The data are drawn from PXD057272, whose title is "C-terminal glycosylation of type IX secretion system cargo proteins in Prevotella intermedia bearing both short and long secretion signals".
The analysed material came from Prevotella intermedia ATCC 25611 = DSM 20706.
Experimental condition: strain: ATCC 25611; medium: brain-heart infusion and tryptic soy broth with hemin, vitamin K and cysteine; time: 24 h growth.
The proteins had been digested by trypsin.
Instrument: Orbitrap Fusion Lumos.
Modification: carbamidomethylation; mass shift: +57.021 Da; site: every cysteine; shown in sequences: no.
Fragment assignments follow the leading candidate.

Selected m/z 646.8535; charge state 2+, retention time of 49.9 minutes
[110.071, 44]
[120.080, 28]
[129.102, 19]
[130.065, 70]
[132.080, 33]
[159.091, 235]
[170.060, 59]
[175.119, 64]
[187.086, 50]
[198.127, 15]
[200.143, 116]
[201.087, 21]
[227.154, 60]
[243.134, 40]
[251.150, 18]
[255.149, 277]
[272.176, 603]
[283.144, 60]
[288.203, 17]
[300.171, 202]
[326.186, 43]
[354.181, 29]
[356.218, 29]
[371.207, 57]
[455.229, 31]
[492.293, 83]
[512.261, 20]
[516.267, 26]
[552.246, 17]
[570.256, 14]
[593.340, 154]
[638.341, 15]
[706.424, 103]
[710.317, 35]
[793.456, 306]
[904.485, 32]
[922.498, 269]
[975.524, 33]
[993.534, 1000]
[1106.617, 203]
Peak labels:
y1 +R 175.119
y2 +I 288.203
y4 +GF 492.293
y5 +T 593.340
y6 +L 706.424
y7 +S 793.456
y8 +E 922.498
y9 +A 993.534
y10 +L 1106.617
b2 +WL 300.171
b3 +A 371.207
y8-H2O 904.485
y9-H2O 975.524
a2 272.176
prec-NH3++ 638.341
AE internal 201.087
imm. F 120.080
imm. W 159.091
Interpretation: WLAESLTGFIR
Confidence: 99%
Formula: C61H93N15O16
Precursor error: -0.0 ppm
Intensity explained: 76%
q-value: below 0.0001
Observed mass: 1291.692 Da